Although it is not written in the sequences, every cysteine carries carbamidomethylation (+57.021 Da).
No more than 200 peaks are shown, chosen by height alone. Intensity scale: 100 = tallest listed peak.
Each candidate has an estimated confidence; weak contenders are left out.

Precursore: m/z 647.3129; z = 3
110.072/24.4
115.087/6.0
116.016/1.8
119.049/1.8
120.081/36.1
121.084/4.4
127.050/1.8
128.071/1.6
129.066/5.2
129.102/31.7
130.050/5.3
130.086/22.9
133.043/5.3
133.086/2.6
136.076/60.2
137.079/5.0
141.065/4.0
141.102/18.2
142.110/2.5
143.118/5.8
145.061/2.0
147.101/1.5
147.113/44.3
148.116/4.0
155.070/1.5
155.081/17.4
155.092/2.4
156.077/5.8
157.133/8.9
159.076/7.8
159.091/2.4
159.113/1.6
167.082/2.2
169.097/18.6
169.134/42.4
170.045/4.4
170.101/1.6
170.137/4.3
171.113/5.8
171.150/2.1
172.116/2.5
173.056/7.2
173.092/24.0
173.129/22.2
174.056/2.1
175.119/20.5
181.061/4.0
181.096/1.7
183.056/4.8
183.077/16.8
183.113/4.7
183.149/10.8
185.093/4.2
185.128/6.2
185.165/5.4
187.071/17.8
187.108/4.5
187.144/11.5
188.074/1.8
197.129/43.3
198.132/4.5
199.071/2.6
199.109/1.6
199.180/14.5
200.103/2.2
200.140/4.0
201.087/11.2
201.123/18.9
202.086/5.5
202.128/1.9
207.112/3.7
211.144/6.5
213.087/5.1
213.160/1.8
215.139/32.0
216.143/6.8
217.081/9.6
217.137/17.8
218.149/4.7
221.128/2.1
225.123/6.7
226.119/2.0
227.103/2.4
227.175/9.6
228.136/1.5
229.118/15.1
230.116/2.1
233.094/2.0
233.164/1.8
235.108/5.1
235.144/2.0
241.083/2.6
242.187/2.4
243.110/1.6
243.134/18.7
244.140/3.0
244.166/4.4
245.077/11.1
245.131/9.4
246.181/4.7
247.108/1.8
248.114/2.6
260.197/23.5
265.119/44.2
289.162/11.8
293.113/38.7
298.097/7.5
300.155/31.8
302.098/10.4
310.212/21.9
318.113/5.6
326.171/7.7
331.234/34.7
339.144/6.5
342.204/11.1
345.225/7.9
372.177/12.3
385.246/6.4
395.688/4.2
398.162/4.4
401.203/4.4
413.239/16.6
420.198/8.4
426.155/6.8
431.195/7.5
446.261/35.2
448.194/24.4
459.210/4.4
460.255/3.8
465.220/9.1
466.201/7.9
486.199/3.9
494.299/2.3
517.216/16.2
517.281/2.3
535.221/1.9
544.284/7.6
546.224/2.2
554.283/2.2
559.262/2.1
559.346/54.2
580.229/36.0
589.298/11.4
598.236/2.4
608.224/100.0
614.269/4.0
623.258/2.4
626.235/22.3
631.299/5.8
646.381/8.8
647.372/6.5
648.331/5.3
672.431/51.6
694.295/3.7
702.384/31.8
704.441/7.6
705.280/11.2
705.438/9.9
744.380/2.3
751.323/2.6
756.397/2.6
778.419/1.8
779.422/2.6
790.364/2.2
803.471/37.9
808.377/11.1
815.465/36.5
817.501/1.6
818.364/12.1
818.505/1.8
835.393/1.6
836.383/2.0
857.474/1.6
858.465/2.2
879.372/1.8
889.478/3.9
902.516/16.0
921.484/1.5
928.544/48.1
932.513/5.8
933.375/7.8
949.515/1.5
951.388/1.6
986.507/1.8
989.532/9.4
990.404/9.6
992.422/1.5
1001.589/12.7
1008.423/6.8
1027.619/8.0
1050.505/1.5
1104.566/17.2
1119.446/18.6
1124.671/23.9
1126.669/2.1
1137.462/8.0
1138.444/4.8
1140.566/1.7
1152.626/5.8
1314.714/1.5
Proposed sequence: EAGAHCPLDGEMLLDALK (very strong)
Elemental formula: C82H134N22O28S2
Calculated mass: 1938.9179 Da
Precursor mass error: -0.5 ppm
Matched intensity: 38%
Neutral mass: 1938.917 Da
Residues the ladder does not order: E1-A2, G3-H5, P7-L8
Explained peaks: 110.072 (Imm-H), 129.102 (y_1-H2O+), 130.086 (y_1-NH3+), 133.043 (Imm-C(cam)), 147.113 (y_1+), 148.116 (y_1+ M+1), 173.092 (a_2+), 183.077 (b_2-H2O+), 200.103 (internal AGA), 201.087 (b_2+), 230.116 (a_3+), 242.187 (y_2-H2O+), 260.197 (y_2+), 300.155 (internal LDA), 302.098 (internal DGE), 318.113 (internal GEM), 326.171 (internal PLD), 331.234 (y_3+), 342.204 (internal LLD), 413.239 (internal LLDA), 426.155 (internal GAHC), 431.195 (internal GEML), 446.261 (y_4+), 448.194 (b_5-H2O+), 466.201 (b_5+), 486.199 (internal CPLD), 559.346 (y_5+), 598.236 (a_6+), 608.224 (b_6-H2O+), 626.235 (b_6+), 672.431 (y_6+), 705.280 (b_7-H2O+), 803.471 (y_7+), 818.364 (b_8-H2O+), 932.513 (y_8+), 989.532 (y_9+), 990.404 (b_10-H2O+), 1008.423 (b_10+), 1104.566 (y_10+), 1119.446 (b_11-H2O+), 1137.462 (b_11+)

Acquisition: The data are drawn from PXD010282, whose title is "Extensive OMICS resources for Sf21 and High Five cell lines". Species in the dataset: Spodoptera frugiperda and Trichoplusia ni. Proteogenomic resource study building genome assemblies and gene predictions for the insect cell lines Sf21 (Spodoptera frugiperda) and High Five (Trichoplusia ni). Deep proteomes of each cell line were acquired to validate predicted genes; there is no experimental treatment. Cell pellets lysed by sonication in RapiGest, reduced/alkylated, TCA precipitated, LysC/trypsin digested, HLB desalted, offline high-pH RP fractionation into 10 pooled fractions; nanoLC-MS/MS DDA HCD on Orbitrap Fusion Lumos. Experimental condition: strain: Sf21; material: cells; extract: tryptic peptides, high pH reversed-phase prefractionated; method: MaxQuant Andromeda peak list, HCD FTMS. Protease used: trypsin. Peaks come from MaxQuant's processed lists, in which most multiply charged fragments are given as 1+.